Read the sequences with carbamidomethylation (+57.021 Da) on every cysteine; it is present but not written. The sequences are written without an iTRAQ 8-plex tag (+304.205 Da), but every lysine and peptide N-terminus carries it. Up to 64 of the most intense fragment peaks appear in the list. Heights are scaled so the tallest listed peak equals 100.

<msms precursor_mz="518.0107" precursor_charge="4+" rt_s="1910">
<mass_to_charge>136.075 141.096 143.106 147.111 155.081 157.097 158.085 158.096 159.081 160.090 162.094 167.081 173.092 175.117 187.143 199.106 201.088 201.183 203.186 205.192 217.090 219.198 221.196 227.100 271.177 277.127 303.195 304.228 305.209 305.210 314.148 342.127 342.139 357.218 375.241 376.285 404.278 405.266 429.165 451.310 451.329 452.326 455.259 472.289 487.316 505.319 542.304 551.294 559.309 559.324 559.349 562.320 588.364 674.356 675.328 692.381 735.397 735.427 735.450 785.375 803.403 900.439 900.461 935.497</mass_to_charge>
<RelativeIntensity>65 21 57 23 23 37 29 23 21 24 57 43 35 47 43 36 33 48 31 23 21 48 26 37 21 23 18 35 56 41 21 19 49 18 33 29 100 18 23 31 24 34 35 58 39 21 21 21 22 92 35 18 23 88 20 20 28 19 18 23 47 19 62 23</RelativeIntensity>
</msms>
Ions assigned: 175.117 -> y1 +R, 375.241 -> y3 +SL, 472.289 -> y4 +P, 559.324 -> y5 +S, 674.356 -> y6 +D, 803.403 -> y7 +E, 900.439 -> y8 +P, 404.278 -> b1 +V, 505.319 -> b2 +T, 735.427 -> b4 +TE, 935.497 -> b6 +AE, 271.177 -> y2-NH3, 357.218 -> y3-H2O, 455.259 -> y4-NH3, 542.304 -> y5-NH3, 785.375 -> y7-H2O, 487.316 -> b2-H2O, 588.364 -> b3-H2O, 376.285 -> a1, 342.127 -> int. PED, 429.165 -> int. SPED
Suggested sequence: VTTEAEFSPEDSPSLR [very high, 99%]
Mods: only the fixed ones
Calculated mass: 2068.0267 Da
Backbone bonds with an ion: 11 of 15
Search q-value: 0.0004
Source protein: Phosphoinositide-3-kinase adaptor protein 1 (PIK3AP1, A0ABI7WY36)
Location: 244-259
Taxon: Felis catus

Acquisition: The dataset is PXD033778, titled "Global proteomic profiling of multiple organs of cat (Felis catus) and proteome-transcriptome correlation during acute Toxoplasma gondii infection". Sample source (organism): Felis catus. Recorded for this sample: time: 7 days post-infection. For digestion, trypsin was used. Recorded on TripleTOF 5600.